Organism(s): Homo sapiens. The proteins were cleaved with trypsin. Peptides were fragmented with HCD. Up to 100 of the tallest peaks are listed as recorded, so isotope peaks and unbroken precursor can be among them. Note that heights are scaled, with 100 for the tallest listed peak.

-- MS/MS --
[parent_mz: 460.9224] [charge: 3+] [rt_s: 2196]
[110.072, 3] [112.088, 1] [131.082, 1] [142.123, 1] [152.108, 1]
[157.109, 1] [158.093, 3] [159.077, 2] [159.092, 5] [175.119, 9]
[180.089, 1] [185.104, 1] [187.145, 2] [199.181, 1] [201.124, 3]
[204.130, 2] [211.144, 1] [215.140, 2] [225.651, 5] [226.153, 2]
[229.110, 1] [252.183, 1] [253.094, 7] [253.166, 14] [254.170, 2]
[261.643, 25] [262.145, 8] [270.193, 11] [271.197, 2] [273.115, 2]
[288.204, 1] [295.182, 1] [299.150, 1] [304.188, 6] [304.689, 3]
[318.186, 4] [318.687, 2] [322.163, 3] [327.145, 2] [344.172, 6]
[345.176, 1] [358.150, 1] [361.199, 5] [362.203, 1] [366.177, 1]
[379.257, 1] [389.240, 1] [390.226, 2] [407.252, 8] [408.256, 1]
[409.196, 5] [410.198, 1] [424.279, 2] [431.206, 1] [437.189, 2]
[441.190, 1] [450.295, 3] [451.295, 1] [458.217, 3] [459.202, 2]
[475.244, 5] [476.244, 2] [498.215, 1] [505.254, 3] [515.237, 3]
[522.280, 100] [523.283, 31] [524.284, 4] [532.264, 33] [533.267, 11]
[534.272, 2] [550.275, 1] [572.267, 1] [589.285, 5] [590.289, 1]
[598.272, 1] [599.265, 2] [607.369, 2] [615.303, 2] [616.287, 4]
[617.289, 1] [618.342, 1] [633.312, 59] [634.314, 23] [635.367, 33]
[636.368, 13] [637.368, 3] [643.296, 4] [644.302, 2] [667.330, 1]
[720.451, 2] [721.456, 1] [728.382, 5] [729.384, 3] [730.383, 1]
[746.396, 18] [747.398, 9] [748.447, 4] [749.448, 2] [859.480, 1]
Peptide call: IRHDILTGNWR (99%)
Formula: C61H97N21O16 | Precursor error: +2.3 ppm | Bond coverage: 9 of 10 | Protein's organism: Homo sapiens
Fragment ions: 110.072 Imm-H; 112.088 Imm-R-NH3; 131.082 int. TG-CO; 157.109 y1-H2O; 158.093 y1-NH3; 159.077 int. TG; 159.092 Imm-W; 175.119 y1; 187.145 int. LT-CO; 204.130 b3^2; 215.140 int. LT; 252.183 b2-H2O; 253.094 int. HD; 253.166 b2-NH3; 254.170 b2-NH3 13C; 261.643 b4^2; 262.145 b4^2 13C; 270.193 b2; 271.197 b2 13C; 318.186 b5^2; 318.687 b5^2 13C; 344.172 y2-NH3; 345.176 y2-NH3 13C; 358.150 int. GNW; 361.199 y2; 362.203 y2 13C; 366.177 int. HDI; 379.257 a3; 389.240 b3-H2O; 390.226 b3-NH3; 407.252 b3; 408.256 b3 13C; 409.196 int. RHD; 410.198 int. RHD 13C; 458.217 y3-NH3; 459.202 int. TGNW; 475.244 y3; 476.244 y3 13C; 505.254 b4-NH3; 515.237 y4-NH3; 522.280 b4; 523.283 b4 13C; 524.284 b4 13C2; 532.264 y4; 533.267 y4 13C; 534.272 y4 13C2; 607.369 a5; 615.303 y5-H2O; 616.287 y5-NH3; 617.289 y5-NH3 13C; 618.342 b5-NH3; 633.312 y5; 634.314 y5 13C; 635.367 b5; 636.368 b5 13C; 637.368 b5 13C2; 720.451 a6; 721.456 a6 13C; 728.382 y6-H2O; 729.384 y6-H2O 13C; 730.383 y6-H2O 13C2; 746.396 y6; 747.398 y6 13C; 748.447 b6; 749.448 b6 13C; 859.480 y7